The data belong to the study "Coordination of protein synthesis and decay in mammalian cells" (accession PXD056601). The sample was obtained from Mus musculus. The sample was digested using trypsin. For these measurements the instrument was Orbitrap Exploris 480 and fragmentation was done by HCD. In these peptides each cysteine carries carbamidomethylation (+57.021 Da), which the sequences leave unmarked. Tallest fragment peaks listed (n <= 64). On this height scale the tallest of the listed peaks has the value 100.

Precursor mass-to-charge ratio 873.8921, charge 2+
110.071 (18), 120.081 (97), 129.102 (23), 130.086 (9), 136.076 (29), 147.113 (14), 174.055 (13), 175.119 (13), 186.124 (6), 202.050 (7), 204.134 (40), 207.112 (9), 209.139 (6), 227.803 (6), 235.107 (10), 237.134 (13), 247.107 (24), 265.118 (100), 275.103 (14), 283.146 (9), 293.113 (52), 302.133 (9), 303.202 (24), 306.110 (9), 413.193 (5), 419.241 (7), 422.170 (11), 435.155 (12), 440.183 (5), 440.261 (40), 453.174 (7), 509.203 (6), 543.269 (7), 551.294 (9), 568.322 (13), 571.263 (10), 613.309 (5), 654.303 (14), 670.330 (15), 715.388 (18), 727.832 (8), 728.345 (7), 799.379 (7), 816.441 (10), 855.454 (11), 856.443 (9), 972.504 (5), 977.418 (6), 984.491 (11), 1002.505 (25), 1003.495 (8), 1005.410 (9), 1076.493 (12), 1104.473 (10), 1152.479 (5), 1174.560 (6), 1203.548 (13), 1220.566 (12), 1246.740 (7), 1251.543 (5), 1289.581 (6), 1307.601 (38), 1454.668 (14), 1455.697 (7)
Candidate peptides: {"EYFSW[+31.9898]EGTFQHVGK": "90%"}
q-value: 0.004
Species: Mus musculus
Marked peaks: Imm-H at 110.071, Imm-F at 120.081, y1-H2O at 129.102, y1-NH3 at 130.086, Imm-Y at 136.076, y1 at 147.113, y2-H2O at 186.124, y2 at 204.134, internal-FS-CO at 207.112, internal-HV-CO at 209.139, internal-FS at 235.107, internal-HV at 237.134, a2 at 265.118, b2-H2O at 275.103, b2 at 293.113, y3 at 303.202, internal-SW[+31.9898] at 306.110, internal-FQH at 413.193, b3-H2O at 422.170, b3 at 440.183, y4 at 440.261, internal-FSW[+31.9898] at 453.174, b4-H2O at 509.203, y5-NH3 at 551.294, y5 at 568.322, y11^2+ at 654.303, y6 at 715.388, y12^2+ at 727.832, y7 at 816.441, y8-H2O at 855.454, y9-H2O at 984.491, y9 at 1002.505, y10-NH3 at 1203.548, y10 at 1220.566, y11-H2O at 1289.581, y11 at 1307.601, y12 at 1454.668